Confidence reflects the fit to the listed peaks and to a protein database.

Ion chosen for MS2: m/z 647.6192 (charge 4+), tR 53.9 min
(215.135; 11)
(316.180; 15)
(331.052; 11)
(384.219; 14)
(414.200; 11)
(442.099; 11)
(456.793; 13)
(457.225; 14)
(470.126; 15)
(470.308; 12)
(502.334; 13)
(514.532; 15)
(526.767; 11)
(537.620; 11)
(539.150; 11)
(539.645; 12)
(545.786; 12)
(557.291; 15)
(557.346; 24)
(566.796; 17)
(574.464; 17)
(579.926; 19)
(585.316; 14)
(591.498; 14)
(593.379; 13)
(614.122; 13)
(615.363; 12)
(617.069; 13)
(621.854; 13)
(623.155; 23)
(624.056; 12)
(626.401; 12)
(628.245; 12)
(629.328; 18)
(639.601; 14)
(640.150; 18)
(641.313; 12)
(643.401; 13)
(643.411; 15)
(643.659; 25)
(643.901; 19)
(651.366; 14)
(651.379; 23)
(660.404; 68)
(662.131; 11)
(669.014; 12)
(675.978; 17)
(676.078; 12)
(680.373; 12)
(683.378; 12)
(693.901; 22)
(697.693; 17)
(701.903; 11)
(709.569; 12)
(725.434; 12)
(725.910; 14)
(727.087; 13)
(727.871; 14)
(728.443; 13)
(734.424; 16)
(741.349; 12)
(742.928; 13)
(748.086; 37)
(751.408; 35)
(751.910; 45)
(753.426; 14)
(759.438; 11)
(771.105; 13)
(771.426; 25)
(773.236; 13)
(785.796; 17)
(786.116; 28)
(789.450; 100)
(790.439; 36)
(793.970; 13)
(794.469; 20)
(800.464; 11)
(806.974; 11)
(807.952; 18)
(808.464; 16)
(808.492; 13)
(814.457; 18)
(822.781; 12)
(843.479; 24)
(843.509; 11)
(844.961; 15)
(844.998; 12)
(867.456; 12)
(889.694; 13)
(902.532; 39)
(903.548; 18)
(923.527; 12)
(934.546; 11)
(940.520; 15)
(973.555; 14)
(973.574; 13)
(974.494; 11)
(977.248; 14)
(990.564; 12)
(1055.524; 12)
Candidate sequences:
1. KLQNIQFKLADMALALESARLLT, probability 0.90
Formula: C116H199N31O33S
Monoisotopic mass: 2586.4567 Da
Mass error: -3.5 ppm
Share of listed intensity explained: 28%
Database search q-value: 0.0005
Protein: Short-chain specific acyl-CoA dehydrogenase, mitochondrial (Acads, Q07417)
Residues whose order the peaks leave open: K1-Q6, F7-L9, A10-A13, S18-A19, L21-T23
Interpreted peaks:
y2-H2O 215.135
y4 502.334
b9 2+ 557.346
y6 660.404
b6 725.434
b20 3+ 748.086
b13 2+ 751.408
b13 2+ isotope 751.910
y7-H2O 771.426
y7 789.450
b14 2+ 807.952
b15 2+ 843.479
y8 902.532
y17-NH3 2+ 923.527
y9 973.574

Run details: Sample: Mus musculus. Conditions of this sample: material: liver; extract: endogenous peptide extract. The peptides were analyzed without enzymatic digestion. Spectra from timsTOF HT.